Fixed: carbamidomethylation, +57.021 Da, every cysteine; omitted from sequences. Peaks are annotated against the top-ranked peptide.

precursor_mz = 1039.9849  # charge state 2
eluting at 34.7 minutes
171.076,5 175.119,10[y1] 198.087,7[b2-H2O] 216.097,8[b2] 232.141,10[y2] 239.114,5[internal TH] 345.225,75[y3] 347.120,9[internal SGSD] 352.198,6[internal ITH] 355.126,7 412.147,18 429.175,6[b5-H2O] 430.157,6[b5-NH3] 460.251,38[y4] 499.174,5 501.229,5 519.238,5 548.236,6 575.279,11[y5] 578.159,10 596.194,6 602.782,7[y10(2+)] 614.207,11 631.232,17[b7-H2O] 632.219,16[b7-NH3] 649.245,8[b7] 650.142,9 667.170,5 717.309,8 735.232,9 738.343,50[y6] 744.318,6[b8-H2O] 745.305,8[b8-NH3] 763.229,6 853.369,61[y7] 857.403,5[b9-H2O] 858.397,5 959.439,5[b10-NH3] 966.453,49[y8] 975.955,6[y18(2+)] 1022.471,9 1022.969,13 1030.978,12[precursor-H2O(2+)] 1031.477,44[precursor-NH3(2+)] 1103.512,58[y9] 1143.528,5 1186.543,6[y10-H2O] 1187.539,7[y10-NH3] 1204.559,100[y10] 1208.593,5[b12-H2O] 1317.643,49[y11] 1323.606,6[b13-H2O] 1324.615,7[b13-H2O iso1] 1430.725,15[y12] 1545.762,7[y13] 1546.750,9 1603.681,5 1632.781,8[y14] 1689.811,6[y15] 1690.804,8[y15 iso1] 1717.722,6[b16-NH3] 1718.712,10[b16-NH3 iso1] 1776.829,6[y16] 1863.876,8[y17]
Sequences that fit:
  QSSSGSDIITHIDYDDIGR, probability 99%
Mods: none
Error: +0.0 ppm
Intensity explained: 83%
Observed mass: 2077.955 Da

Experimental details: Organism(s): Flavobacterium johnsoniae UW101. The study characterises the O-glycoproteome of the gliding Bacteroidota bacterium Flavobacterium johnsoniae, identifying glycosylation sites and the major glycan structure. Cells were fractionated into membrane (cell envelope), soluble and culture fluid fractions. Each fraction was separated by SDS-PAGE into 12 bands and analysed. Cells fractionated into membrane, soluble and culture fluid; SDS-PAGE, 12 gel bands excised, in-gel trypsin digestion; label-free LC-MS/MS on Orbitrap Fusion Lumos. Conditions of this sample: strain: UW101; extract: SDS-PAGE gel bands, trypsin digest. Digested with trypsin. Recorded on Orbitrap Fusion Lumos.